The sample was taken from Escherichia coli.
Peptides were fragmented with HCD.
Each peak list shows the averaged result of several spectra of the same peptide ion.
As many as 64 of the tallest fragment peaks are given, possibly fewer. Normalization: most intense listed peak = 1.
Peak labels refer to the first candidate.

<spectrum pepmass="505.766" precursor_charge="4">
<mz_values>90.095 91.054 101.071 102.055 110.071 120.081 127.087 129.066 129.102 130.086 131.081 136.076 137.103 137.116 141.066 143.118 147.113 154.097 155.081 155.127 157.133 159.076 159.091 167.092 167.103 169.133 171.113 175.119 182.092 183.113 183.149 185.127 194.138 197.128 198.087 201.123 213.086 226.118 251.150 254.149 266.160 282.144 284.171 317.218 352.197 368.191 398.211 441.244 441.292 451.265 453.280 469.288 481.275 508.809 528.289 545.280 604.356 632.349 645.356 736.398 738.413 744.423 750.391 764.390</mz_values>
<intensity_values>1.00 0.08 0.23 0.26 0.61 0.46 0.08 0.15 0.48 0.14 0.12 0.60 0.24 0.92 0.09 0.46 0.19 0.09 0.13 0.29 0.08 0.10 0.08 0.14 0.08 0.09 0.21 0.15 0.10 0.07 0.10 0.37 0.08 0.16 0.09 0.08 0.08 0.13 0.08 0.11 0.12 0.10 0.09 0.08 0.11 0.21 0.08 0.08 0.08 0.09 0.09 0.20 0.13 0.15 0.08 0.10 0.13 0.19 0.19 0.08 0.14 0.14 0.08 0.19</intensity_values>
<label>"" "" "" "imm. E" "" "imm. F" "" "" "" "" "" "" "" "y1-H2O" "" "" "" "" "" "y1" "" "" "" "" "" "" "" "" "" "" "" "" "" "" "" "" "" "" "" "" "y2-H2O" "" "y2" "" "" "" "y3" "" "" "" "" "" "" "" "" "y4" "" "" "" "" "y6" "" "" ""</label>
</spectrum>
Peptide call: NSRIPEGLAGGTEGK[Label:13C(6)15N(2)]FNEK[Label:13C(6)15N(2)] 90%
Elemental formula: C73[13C]12H138N22[15N]4O30
Calculated monoisotopic mass: 2019.0356 Da
Share of listed intensity explained: 21%
From protein: Ferrienterobactin receptor (fepA, P05825)
Position in protein: 336-354